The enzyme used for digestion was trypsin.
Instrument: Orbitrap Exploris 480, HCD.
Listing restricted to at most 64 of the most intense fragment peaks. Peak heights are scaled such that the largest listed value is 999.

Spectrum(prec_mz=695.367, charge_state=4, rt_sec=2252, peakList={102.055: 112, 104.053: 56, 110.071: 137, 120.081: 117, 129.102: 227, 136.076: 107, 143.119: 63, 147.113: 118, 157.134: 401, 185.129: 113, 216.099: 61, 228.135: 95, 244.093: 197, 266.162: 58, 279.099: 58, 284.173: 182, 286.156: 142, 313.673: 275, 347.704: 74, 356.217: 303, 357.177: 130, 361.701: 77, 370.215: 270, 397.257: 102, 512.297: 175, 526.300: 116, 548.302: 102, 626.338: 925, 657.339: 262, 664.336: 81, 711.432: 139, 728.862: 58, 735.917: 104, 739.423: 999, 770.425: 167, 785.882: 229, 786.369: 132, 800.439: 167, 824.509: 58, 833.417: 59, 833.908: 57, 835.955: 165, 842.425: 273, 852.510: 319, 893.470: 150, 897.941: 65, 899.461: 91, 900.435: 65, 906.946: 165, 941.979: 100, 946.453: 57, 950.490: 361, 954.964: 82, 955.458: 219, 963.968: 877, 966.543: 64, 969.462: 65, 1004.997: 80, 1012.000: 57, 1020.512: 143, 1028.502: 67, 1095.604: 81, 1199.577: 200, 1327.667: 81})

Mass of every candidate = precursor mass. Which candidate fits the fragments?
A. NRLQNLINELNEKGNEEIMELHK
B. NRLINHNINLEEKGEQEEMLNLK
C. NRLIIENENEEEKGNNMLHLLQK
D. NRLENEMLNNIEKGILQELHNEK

A: NRLQNLINELNEKGNEEIMELHK. How many b and y ions does each candidate match? 26 for A, 1 for B, 2 for C and 1 for D.

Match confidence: 0.99
Ions assigned: 102.055 immonium E, 104.053 immonium M, 110.071 immonium H, 129.102 y1-H2O, 147.113 y1, 216.099 internal-NE-CO, 228.135 internal-NL, 244.093 internal-NE, 266.162 y2-H2O, 284.173 y2, 313.673 b5++, 357.177 internal-INE, 361.701 b6-NH3++, 370.215 b6++, 397.257 y3, 512.297 b4, 526.300 y4, 548.302 b9++, 626.338 b5, 657.339 y5, 664.336 y11++, 711.432 a6, 728.862 y12++, 739.423 b6, 770.425 y6, 785.882 y13++, 824.509 a7, 833.417 y14-H2O++, 833.908 y14-NH3++, 842.425 y14++, 852.510 b7, 897.941 y15-H2O++, 899.461 y7, 906.946 y15++, 954.964 y16-H2O++, 955.458 y16-NH3++, 963.968 y16++, 966.543 b8, 1012.000 y17-NH3++, 1020.512 y17++, 1028.502 y8, 1095.604 b9, 1199.577 y10, 1327.667 y11